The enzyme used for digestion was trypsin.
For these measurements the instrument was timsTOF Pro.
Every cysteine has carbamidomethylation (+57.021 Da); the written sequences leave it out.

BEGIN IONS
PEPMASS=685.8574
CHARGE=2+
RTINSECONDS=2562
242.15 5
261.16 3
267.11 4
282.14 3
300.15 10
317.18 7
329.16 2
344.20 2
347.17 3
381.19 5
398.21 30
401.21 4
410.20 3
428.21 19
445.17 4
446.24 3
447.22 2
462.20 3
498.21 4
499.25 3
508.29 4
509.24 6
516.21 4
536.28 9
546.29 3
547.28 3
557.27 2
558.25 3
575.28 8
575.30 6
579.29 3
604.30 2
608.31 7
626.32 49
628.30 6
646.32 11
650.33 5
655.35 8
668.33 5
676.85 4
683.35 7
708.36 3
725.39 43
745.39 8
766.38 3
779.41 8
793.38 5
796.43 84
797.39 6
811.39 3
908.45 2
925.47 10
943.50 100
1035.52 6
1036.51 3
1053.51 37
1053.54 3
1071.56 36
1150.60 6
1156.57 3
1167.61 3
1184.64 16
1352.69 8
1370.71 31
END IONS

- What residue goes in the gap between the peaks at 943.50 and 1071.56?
  With a residue mass of 128.06, glutamine (Q) matches the gap of 128.06.

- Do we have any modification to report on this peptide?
  Nope.

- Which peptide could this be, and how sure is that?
  DALQFAVVEHNK (confidence 0.99)

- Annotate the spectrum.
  {"261.16": "y2", "267.11": "int(EH)", "282.14": "b3-H2O", "300.15": "b3", "347.17": "int(QFA)", "381.19": "y3-NH3", "398.21": "y3", "410.20": "b4-H2O", "428.21": "b4", "446.24": "int(QFAV)", "509.24": "y4-H2O", "536.28": "y9++", "547.28": "a5", "557.27": "b5-H2O", "558.25": "b5-NH3", "575.28": "b5", "608.31": "y5-H2O", "626.32": "y5", "646.32": "b6", "676.85": "precursor-H2O++", "708.36": "y6-NH3", "725.39": "y6", "745.39": "b7", "779.41": "y7-NH3", "796.43": "y7", "943.50": "y8", "1053.54": "y9-H2O", "1071.56": "y9", "1167.61": "y10-NH3", "1184.64": "y10", "1370.71": "precursor"}